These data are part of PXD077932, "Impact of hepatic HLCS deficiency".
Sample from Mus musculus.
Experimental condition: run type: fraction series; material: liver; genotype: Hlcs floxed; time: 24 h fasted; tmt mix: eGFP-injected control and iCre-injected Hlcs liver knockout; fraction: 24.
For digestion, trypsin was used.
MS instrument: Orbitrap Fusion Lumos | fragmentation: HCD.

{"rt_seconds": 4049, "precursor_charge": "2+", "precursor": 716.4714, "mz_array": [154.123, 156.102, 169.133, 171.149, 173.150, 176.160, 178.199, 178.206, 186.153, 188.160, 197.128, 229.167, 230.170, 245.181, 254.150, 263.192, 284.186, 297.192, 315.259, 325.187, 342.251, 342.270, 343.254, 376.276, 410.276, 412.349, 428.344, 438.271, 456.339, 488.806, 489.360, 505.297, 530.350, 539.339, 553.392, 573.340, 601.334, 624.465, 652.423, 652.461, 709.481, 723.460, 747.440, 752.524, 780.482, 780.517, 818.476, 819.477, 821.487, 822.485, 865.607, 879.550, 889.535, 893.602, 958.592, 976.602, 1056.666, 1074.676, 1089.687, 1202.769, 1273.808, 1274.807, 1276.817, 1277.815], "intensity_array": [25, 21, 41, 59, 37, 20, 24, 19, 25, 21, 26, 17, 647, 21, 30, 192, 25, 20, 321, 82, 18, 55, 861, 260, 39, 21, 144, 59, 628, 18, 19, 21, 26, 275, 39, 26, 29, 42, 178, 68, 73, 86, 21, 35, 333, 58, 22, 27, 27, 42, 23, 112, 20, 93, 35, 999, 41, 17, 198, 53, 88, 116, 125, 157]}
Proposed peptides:
#1 [+229.1629]-LLPVGALYK[+229.1629]: 0.99
PTMs: a TMT 6/10/11-plex tag on the N-terminus and a TMT 6/10/11-plex tag on K9 | Elemental formula: C64[13C]8H120N12[15N]2O15 | Precursor mass error: +1.1 ppm | Cleavages seen: 8 of 8 | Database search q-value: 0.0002 | Organism: Mus musculus | Precursor neutral mass: 1430.928 Da | Residues whose order the peaks leave open: none
Interpreted peaks:
internal PV-CO 169.133
internal PV 197.128
whole tag 230.170
internal PVG 254.150
a1 315.259
internal PVGA 325.187
b1 343.254
y1 376.276
a2 428.344
internal PVGAL 438.271
b2 456.339
y7²⁺ 488.806
y2 539.339
b3 553.392
internal PVGALY 601.334
a4 624.465
y3 652.423
b4 652.461
b5 709.481
y4 723.460
a6 752.524
y5 780.482
b6 780.517
a7 865.607
y6 879.550
b7 893.602
y7 976.602
b8 1056.666
y8 1089.687